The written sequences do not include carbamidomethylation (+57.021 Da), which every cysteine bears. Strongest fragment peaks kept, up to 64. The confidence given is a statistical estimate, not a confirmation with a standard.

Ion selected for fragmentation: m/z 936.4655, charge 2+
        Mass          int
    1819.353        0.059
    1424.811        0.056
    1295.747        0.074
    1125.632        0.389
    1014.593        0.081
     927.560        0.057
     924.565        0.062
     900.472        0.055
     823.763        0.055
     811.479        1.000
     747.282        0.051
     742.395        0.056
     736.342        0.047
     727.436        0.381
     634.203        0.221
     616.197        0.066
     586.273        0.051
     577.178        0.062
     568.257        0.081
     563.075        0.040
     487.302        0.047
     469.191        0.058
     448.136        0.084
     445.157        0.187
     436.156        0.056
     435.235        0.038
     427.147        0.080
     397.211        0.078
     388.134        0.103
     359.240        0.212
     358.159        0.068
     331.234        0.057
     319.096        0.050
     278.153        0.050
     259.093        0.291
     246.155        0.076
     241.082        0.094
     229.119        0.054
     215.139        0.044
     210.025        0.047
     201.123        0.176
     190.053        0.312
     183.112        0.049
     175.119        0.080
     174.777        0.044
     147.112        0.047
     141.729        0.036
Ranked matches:
#1 (ac)-M(ox)EEEGLSNIPNLQIAR, probability 99%
Elemental formula: C78H130N22O29S | Theoretical neutral mass: 1870.9095 Da | Precursor mass error: +3.7 ppm | Cleavages seen: 12 of 15 | From protein: 26S proteasome non-ATPase regulatory subunit 6 (TRIADDRAFT_18564, B3RI98) | Location: 1-16 | Measured neutral mass: 1870.916 Da | Order taken from the database: S7-N8, P10-L12
Annotated peaks: y1 (175.119) | internal LS-H2O (183.112) | b1 (190.053) | internal LS (201.123) | internal EE-H2O (241.082) | y2 (246.155) | internal EE (259.093) | b2 (319.096) | y3 (359.240) | internal EEE (388.134) | internal EEEG (445.157) | b3 (448.136) | y4 (487.302) | b4 (577.178) | b5-H2O (616.197) | b5 (634.203) | b6 (747.282) | y7 (811.479) | y8 (924.565) | y10 (1125.632) | y12 (1295.747)

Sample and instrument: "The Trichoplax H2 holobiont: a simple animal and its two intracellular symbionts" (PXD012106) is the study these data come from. Sample organism: Trichoplax sp. H2. Sample conditions: material: whole animals. Enzyme used for proteolysis: trypsin. The fragmentation method was HCD, and the measurements were made on Q Exactive.